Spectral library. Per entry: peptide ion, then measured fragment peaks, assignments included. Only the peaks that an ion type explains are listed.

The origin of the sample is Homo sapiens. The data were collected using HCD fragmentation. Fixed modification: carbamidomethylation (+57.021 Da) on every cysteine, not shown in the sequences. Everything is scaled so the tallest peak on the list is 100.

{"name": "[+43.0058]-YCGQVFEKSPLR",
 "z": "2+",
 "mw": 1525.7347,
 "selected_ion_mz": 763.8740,
 "mz_array": [876.492, 1160.641, 975.561, 346.117, 472.287, 729.424, 600.382, 660.839, 133.043, 385.255, 179.081, 175.119, 136.076, 367.107, 1320.670, 1103.619, 207.076, 1143.612, 424.128, 228.133, 581.324, 445.185, 186.087, 218.059, 580.823, 652.325, 368.230, 651.255, 755.365, 535.158, 859.468],
 "intensity_array": [100, 54, 53, 47, 40, 38, 34, 30, 30, 27, 27, 27, 26, 25, 16, 15, 13, 10, 10, 9, 8, 8, 8, 7, 7, 7, 6, 6, 6, 6, 6],
 "ion": ["y7+", "y10+", "y8+", "int. CGQ", "y4+", "y6+", "y5+", "y11++", "imm C(cam)", "y3+", "a1+", "y1+", "imm Y", "b2+", "y11+", "y9+", "b1+", "y10-NH3+", "b3+", "int. QV", "y10++ isotope", "int. CGQV", "int. GQ", "int. CG", "y10++", "y11-NH3++", "y3-NH3+", "b5+", "precursor-NH3++", "b4-NH3+", "y7-NH3+"]}
ID confidence: very high

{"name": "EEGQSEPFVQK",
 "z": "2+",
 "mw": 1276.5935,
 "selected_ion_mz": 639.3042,
 "mz_array": [618.362, 834.432, 231.098, 275.171, 241.082, 1019.512, 729.390, 315.129, 186.088, 374.241, 426.163, 747.403, 257.160, 258.144, 245.128, 259.093, 298.102, 521.317, 147.112, 129.103],
 "intensity_array": [100, 42, 30, 30, 28, 25, 24, 22, 15, 13, 13, 12, 9, 9, 9, 8, 8, 7, 7, 6],
 "ion": ["y5+", "y7+", "a2+", "y2+", "b2-H2O+", "y9+", "y6-H2O+", "int. EGQ", "int. GQ", "y3+", "b4-H2O+", "y6+", "y2-H2O+", "y2-NH3+", "int. PF", "b2+", "b3-H2O+", "y4+", "y1+", "y1-H2O+"]}
ID confidence: very high

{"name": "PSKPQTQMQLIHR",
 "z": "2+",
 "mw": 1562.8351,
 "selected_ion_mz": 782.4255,
 "mz_array": [1251.668, 313.187, 216.134, 312.178, 175.119, 185.092, 425.264, 1389.751, 925.515, 626.339, 666.407, 226.119, 1026.541, 797.452],
 "intensity_array": [100, 49, 29, 27, 24, 16, 15, 9, 7, 7, 6, 6, 6, 5],
 "ion": ["y10+", "b3+", "int. SK", "y2+", "y1+", "b2+", "y3+", "b12+", "y7+", "y10++", "y5+", "int. PQ", "y8+", "y6+"]}
ID confidence: very high

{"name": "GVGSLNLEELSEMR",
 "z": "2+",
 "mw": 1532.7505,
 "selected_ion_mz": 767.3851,
 "mz_array": [893.407, 1120.535, 764.364, 1006.492, 306.161, 522.236, 635.321, 129.103, 1103.509, 1233.623, 875.397, 175.120, 157.098, 297.157, 1377.674, 511.253, 624.340, 435.204, 228.135, 746.351, 396.226, 283.141, 315.168, 301.152, 214.120, 289.134, 173.129, 145.061, 200.140, 183.113, 201.125],
 "intensity_array": [100, 71, 62, 60, 52, 44, 42, 29, 18, 17, 16, 16, 15, 11, 11, 11, 11, 11, 10, 10, 9, 9, 8, 7, 7, 6, 6, 6, 4, 4, 4],
 "ion": ["y7+", "y9+", "y6+", "y8+", "y2+", "y4+", "y5+", "a2+", "y9-NH3+", "y10+", "y7-H2O+", "y1+", "b2+", "int. SLN-H2O", "y12+", "b6-NH3+", "b7-NH3+", "y3+", "int. LN", "y6-H2O+", "b5-H2O+", "b4-H2O+", "int. SLN", "b4+", "b3+", "y2-NH3+", "int. SL-CO", "int. GS", "int. LN-CO", "int. SL-H2O", "int. SL"]}
ID confidence: very high

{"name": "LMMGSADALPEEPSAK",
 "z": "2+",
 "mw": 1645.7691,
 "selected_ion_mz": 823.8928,
 "mz_array": [757.373, 402.236, 217.137, 245.132, 1271.615, 1056.521, 870.459, 129.103, 941.495, 1127.561, 1402.656, 531.279, 356.146, 104.053, 147.113, 385.210, 1214.591, 513.269, 384.225, 611.268, 276.102, 130.087, 739.363, 258.091, 218.151, 777.327, 331.126],
 "intensity_array": [100, 49, 45, 37, 20, 18, 18, 15, 14, 12, 11, 11, 8, 8, 8, 7, 7, 6, 4, 4, 4, 4, 4, 3, 3, 3, 3],
 "ion": ["y7+", "y4+", "a2+", "b2+", "y13+", "y10+", "y8+", "y1-H2O+", "y9+", "y11+", "y14+", "y5+", "int. PEE", "imm M", "y1+", "y4-NH3+", "y12+", "y5-H2O+", "y4-H2O+", "int. PEEPSA", "int. MGS", "y1-NH3+", "y7-H2O+", "int. MGS-H2O", "y2+", "b8+", "int. GSAD"]}
ID confidence: very high